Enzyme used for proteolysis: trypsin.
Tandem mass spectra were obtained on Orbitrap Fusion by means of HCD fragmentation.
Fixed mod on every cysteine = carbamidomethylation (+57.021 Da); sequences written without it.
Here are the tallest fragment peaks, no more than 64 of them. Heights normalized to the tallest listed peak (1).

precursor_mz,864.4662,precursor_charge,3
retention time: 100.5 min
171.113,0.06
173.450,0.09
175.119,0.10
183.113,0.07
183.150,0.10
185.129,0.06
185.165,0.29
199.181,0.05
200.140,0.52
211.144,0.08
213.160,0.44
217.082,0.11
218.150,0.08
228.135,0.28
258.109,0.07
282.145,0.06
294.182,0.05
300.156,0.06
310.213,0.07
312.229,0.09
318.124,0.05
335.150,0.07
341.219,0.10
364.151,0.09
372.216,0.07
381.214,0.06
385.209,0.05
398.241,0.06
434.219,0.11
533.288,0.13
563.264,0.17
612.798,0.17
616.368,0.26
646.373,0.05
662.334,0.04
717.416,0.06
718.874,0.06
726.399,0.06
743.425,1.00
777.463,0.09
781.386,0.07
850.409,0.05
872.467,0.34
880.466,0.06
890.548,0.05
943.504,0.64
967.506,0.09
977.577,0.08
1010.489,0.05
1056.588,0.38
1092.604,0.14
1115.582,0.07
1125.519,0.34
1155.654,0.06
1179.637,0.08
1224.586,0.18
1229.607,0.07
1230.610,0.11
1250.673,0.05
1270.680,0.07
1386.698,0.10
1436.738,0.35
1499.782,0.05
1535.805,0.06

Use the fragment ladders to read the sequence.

Precursor m/z = 864.4662, charge = 3+, neutral mass = 2590.377 Da.

y series, C-terminal residue first, counted from water plus a proton (19.018):
y1 175.119: +156.101 = R
y2 335.150: +160.031 = C(+57.02)
y3 434.219: +99.069 = V
y4 533.288: +99.069 = V
y5 646.373: +113.085 = L/I
y6 743.425: +97.052 = P
y7 872.467: +129.042 = E
y8 943.504: +71.037 = A
y9 1056.588: +113.084 = L/I
y10 1155.654: +99.066 = V
y11 1270.680: +115.026 = D
y? 1499.782: +229.102 = a gap that fits Q + T (order open)
Gap from the last y ion to MH+: 1091.60 = an open gap

b ladder (N-terminus first), start = proton (1.007):
b2 213.160: +212.153 = a gap that fits L/I + V (order open)
b3 312.229: +99.069 = V
b? 777.463: +465.234 = an open gap
b? 890.548: +113.085 = L/I
b? 977.577: +87.029 = S
b? 1092.604: +115.027 = D
b? 1179.637: +87.033 = S
b? 1250.673: +71.036 = A
b? 1436.738: +186.065 = a gap that fits W, or A + D, or E + G (order open)
b? 1535.805: +99.067 = V

b 1250.673 plus y 1270.680 differs from the neutral mass plus two protons by 71.04 = A

So far the sequence reads [212.153]V[465.234]LSDSAADVLAEPLVVCR, with masses in place of the unread parts. L stands for leucine or isoleucine, which have the same mass.

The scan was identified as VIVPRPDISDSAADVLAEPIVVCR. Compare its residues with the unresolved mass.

VI accounts for the 212.153 gap (calc. 212.152).
PRPD accounts for the 465.234 gap (calc. 465.234).
The whole peptide comes to 2590.379 Da, against 2590.377 measured.

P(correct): 0.99
Identified fragments:
- y1+ +R, 175.119
- y2+ +C, 335.150
- y3+ +V, 434.219
- y4+ +V, 533.288
- y5+ +I, 646.373
- y6+ +P, 743.425
- y6++, 372.216
- y7+ +E, 872.467
- y8+ +A, 943.504
- y9+ +L, 1056.588
- y10+ +V, 1155.654
- y11+ +D, 1270.680
- y14+ +SAA, 1499.782
- b2+ +VI, 213.160
- b3+ +V, 312.229
- b7+, 777.463
- b8+ +I, 890.548
- b9+ +S, 977.577
- b10+ +D, 1092.604
- b11+ +S, 1179.637
- b12+ +A, 1250.673
- b14+ +AD, 1436.738
- b14++, 718.874
- b15+ +V, 1535.805
- y2-NH3+, 318.124
- y6-NH3+, 726.399
- a2+, 185.165
- internal-PI-CO, 183.150
- internal-LA, 185.129
- internal-PI, 211.144
- internal-AAD, 258.109
- internal-IVP, 310.213
Apparently also in the isolation window: NILGVDFSYTPTTVAK (2+), giving y2+ 218.150, b2+ 228.135, b3+ 341.219, b4+ 398.241, y6+ 616.368, y7+ 717.416, y9+ 967.506, y11+ 1229.607